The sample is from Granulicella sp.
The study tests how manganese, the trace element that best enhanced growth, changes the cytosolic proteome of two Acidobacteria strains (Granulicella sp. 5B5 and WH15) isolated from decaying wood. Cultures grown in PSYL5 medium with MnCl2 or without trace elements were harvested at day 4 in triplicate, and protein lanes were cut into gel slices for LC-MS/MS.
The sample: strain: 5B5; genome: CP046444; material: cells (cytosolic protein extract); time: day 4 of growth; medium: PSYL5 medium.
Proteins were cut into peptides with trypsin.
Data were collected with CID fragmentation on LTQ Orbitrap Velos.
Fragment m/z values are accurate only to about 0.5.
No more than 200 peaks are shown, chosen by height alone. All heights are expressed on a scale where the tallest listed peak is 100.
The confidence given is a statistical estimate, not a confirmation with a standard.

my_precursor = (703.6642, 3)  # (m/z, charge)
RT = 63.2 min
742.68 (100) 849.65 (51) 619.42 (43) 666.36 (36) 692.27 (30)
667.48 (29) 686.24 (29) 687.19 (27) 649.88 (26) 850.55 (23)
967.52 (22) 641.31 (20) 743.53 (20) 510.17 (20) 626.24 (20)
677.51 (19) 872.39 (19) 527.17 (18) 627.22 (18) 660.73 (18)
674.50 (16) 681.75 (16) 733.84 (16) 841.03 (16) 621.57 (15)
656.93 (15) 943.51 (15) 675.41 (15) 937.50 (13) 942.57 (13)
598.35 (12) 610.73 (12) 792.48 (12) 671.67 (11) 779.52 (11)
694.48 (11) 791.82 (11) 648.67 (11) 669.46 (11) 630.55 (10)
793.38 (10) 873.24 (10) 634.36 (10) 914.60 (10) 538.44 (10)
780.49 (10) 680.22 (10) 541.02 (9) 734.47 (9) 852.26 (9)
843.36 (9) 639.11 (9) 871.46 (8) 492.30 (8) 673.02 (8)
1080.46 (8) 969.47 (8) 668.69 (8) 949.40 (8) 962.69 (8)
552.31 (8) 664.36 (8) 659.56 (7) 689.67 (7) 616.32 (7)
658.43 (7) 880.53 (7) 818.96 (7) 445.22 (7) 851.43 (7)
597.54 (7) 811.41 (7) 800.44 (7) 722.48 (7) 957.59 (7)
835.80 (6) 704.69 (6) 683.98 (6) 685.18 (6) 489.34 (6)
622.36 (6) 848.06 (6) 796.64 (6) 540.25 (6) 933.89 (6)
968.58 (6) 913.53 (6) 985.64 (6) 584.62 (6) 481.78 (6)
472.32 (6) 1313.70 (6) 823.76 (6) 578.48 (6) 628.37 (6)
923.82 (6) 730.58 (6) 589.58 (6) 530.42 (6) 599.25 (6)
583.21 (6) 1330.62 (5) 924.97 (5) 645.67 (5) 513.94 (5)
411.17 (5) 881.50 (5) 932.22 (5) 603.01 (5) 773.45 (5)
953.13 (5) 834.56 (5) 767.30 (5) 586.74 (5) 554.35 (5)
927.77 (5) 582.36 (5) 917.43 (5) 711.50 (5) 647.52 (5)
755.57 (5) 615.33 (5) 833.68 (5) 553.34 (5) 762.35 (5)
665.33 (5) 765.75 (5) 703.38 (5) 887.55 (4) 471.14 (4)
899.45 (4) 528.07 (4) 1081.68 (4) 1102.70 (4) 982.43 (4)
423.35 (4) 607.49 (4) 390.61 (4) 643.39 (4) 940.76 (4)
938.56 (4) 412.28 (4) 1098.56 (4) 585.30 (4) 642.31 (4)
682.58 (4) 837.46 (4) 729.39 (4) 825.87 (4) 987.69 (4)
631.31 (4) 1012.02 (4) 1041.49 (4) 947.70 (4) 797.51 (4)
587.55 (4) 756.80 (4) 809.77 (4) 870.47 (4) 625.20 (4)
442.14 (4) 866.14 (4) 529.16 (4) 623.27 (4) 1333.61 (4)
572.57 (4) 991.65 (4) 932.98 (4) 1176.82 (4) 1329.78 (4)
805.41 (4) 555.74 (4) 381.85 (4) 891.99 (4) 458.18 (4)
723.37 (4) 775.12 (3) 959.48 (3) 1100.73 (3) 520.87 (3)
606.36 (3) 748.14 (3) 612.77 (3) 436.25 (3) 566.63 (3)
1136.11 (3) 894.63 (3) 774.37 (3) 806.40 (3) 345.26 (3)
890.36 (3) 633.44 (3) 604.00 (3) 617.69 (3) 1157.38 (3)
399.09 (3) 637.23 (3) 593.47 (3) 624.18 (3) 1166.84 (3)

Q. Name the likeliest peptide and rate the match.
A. [Gln->pyro-Glu]-QNGEDVFVHYSAINSNGFK
Posterior probability: 0.99

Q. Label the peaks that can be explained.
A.
ion	m/z
b5-NH3	510.17
b5	527.17
b5 M+1	528.07
y5	552.31
y11++	619.42
b6	626.24
b11++	630.55
b12-H2O++	656.93
y6	666.36
y13++	742.68
b14++ or y7	779.52
y14++	791.82
y15++	849.65
b8	872.39
b8 M+1	873.24
y9	937.50
y9 M+1	938.56
y17++	942.57
b12	1330.62

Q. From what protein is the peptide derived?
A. CspA family cold shock protein (HDF16_001346, A0A7W7ZB50, Granulicella aggregans), residues 21 to 39.

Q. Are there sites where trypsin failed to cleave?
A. Count: 0.

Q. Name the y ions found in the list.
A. y5, y6, y9, y11, y13, y14, y15 and y17.